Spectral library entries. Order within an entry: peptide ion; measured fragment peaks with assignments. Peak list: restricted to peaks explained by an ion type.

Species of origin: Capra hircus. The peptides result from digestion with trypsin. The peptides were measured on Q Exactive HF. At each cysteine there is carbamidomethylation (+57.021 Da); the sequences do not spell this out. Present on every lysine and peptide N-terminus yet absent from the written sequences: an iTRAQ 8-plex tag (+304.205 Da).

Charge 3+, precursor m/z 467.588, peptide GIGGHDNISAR
110.071 / 999 "H immonium"
112.087 / 26 "R-NH3 immonium"
158.093 / 86 "y1-NH3"
159.078 / 20 "internal-SA"
167.093 / 40 "internal-GH-CO"
175.119 / 189 "y1"
195.088 / 32 "internal-GH"
229.130 / 29 "y2-NH3"
230.077 / 70 "internal-DN"
246.156 / 26 "y2"
253.094 / 34 "internal-HD"
305.211 / 41 "cleaved tag"
316.162 / 48 "y3-NH3"
333.183 / 60 "y3"
343.162 / 20 "internal-DNI"
362.229 / 326 "b1"
363.712 / 57 "b5^2+"
367.138 / 41 "internal-HDN"
406.706 / 46 "y7^2+"
421.222 / 84 "b6^2+"
435.223 / 22 "y8^2+"
446.273 / 38 "y4"
447.319 / 77 "a2"
475.311 / 66 "b2"
478.242 / 42 "b7^2+"
532.334 / 136 "b3"
543.289 / 28 "y5-NH3"
560.315 / 173 "y5"
561.362 / 35 "a4"
589.357 / 217 "b4"
675.341 / 228 "y6"
926.446 / 38 "y9"
Match probability: 99%